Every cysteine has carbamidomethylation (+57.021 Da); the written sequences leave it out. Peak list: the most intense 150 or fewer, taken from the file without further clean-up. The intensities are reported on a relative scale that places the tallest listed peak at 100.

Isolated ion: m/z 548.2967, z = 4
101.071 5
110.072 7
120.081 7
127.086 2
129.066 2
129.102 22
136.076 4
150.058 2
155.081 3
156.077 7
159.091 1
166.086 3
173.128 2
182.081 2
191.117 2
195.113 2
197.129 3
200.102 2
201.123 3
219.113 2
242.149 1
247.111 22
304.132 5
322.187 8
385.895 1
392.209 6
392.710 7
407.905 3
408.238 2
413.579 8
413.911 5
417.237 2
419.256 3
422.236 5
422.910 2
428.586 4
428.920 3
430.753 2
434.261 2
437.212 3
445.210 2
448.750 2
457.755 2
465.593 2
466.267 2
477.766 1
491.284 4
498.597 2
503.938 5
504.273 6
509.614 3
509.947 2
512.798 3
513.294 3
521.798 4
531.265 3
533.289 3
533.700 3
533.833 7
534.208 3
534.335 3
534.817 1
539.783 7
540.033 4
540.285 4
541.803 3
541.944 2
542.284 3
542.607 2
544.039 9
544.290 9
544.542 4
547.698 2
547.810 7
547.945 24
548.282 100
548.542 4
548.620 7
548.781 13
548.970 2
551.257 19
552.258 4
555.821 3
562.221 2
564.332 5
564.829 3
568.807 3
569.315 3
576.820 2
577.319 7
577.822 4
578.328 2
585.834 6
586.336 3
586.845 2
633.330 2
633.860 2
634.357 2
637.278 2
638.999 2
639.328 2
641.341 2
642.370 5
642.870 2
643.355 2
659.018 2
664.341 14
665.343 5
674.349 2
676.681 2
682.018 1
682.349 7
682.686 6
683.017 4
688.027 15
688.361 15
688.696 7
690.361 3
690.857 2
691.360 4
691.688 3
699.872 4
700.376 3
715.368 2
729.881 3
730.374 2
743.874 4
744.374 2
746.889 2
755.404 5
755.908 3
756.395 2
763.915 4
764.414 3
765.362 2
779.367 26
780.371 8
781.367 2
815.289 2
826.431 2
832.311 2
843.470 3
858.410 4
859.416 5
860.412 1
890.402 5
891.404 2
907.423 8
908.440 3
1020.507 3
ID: KSIRTQEKAQLQDLNDRF (prob. 99%)
Formula: C93H156N30O31; Monoisotopic mass: 2189.1553 Da; Precursor error: +1.1 ppm; Intensity explained: 38%; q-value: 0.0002; Protein match: Neurofilament light polypeptide (NEFL, P07196); Location: 84-101; Protein's organism: Homo sapiens
Fragment annotation: 101.07: imm. Q, 120.08: imm. F, 166.09: y1, 173.13: internal-SI-CO, 200.10: internal-AQ, 201.12: internal-SI, 219.11: y3 2+, 242.15: internal-QL, 322.19: y2, 422.24: b7 2+, 428.59: b11 3+, 428.92: b11 3+ 13C, 437.21: y3, 445.21: y7-H2O 2+, 477.77: b8-NH3 2+, 509.61: b13 3+, 509.95: b13 3+ 13C, 512.80: b9-H2O 2+, 513.29: b9-H2O 2+ 13C, 521.80: b9 2+, 544.04: p-NH3 4+, 544.29: p-NH3 4+ 13C, 544.54: p-NH3 4+ 13C2, 551.26: y4, 552.26: y4 13C, 576.82: b10-H2O 2+, 577.32: b10-NH3 2+, 577.82: b10-NH3 2+ 13C, 578.33: b10-NH3 2+ 13C2, 585.83: b10 2+, 586.34: b10 2+ 13C, 633.86: b11-NH3 2+, 634.36: b11-NH3 2+ 13C, 642.37: b11 2+, 642.87: b11 2+ 13C, 659.02: y16 3+, 664.34: y5, 665.34: y5 13C, 674.35: y11 2+, 688.03: y17 3+, 688.36: y17 3+ 13C, 688.70: y17 3+ 13C2, 729.88: y12-H2O 2+, 730.37: y12-NH3 2+, 755.40: b13-NH3 2+, 755.91: b13-NH3 2+ 13C, 763.92: b13 2+, 764.41: b13 2+ 13C, 779.37: y6, 780.37: y6 13C, 781.37: y6 13C2, 826.43: b7-NH3, 843.47: b7, 890.40: y7-NH3, 891.40: y7-NH3 13C, 907.42: y7, 1020.51: y8

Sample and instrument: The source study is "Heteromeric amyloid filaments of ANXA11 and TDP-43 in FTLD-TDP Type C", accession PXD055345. Sample origin: Homo sapiens. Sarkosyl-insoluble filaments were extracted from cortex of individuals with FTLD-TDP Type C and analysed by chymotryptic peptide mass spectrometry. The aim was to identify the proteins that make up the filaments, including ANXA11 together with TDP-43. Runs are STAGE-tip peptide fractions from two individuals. Conditions of this sample: material: prefrontal cortex, sarkosyl-insoluble filament extract; clinical group: FTLD-TDP type C; extract: sarkosyl-insoluble, chymotrypsin digest; fraction: 4. The peptides come from proteins digested with chymotrypsin. MS instrument: Q Exactive Plus | fragmentation: HCD.